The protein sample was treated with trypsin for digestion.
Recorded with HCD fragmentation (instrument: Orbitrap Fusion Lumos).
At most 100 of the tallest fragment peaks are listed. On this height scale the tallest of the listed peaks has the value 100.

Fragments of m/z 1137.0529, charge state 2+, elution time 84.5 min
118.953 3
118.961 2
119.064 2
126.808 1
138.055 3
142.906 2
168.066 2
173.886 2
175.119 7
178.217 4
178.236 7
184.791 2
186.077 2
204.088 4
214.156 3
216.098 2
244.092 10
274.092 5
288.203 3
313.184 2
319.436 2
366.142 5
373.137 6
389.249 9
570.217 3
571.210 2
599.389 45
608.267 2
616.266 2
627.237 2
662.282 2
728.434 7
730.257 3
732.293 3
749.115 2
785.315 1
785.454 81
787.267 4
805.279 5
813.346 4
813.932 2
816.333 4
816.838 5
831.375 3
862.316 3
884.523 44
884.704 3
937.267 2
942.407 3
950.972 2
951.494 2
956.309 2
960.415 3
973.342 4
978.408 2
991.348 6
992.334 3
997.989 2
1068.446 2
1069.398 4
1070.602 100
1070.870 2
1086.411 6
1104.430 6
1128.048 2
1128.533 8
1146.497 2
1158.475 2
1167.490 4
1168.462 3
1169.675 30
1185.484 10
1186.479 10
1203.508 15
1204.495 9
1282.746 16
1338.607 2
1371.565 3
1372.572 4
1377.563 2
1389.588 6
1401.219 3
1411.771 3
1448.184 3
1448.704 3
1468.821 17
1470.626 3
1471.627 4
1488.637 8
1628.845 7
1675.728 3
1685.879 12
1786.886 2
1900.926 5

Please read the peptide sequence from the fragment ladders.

For precursor m/z 1137.0529 and charge 2+: neutral mass 2272.091 Da.

y ladder from the C-terminus, baseline water + proton = 19.018:
y1 175.119: +156.101 = R
y2 288.203: +113.084 = L/I
y3 389.249: +101.046 = T
y5 599.389: +210.140 = a gap that fits L/I + P (order open)
y6 728.434: +129.045 = E
y7 785.454: +57.020 = G
y8 884.523: +99.069 = V
y9 1070.602: +186.079 = W
y10 1169.675: +99.073 = V
y11 1282.746: +113.071 = L/I
y12 1411.771: +129.025 = E
y ion 1786.886: +375.115 = an unread stretch
y ion 1900.926: +114.040 = possibly N, or G + G
Last y ion to MH+: 372.17 = possibly W + W

Starting from a proton (1.007), the b series reads from the N-terminus:
b2 244.092: +243.085 = a gap that fits D + Q, or E + N, or G + W (order open)
b3 373.137: +129.045 = E
b ion 805.279: +432.142 = an unread stretch
b ion 862.316: +57.037 = G
b ion 991.348: +129.032 = E
b ion 1104.430: +113.082 = L/I
b ion 1203.508: +99.078 = V
b ion 1389.588: +186.080 = W
b ion 1488.637: +99.049 = V

Across the two ladders, b 805.279 to the complement of y 1786.886: 318.06 = an unread stretch

Together the steps give (243.085 Da)E(114.040 Da)(318.06 Da)GELVWVGE(210.140 Da)TLR, with each open stretch written as its mass. Read L as L or I.

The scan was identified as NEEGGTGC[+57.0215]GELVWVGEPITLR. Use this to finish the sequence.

- NE: calculated 243.086, observed 243.085
- GG: calculated 114.043, observed 114.040
- TGC[+57.0215]: calculated 318.100, observed 318.06
- PI: calculated 210.137, observed 210.140
Calculated mass 2272.079 Da; observed 2272.091 Da.

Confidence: almost certain
What each peak is:
175.119 y1
288.203 y2
389.249 y3
599.389 y5
728.434 y6
785.454 y7
884.523 y8
1070.602 y9
1169.675 y10
1282.746 y11
1411.771 y12
1468.821 y13
1628.845 y14
1685.879 y15
1786.886 y16
1900.926 y18
950.972 y18²⁺
244.092 b2
373.137 b3
805.279 b8
862.316 b9
991.348 b10
1104.430 b11
1203.508 b12
1389.588 b13
1488.637 b14
570.217 b6-H2O
571.210 b6-NH3
627.237 b7-H2O
787.267 b8-H2O
973.342 b10-H2O
1086.411 b11-H2O
1185.484 b12-H2O
1186.479 b12-NH3
1371.565 b13-H2O
1372.572 b13-NH3
1470.626 b14-H2O
1471.627 b14-NH3
216.098 a2
1128.048 p-H2O²⁺
1128.533 p-NH3²⁺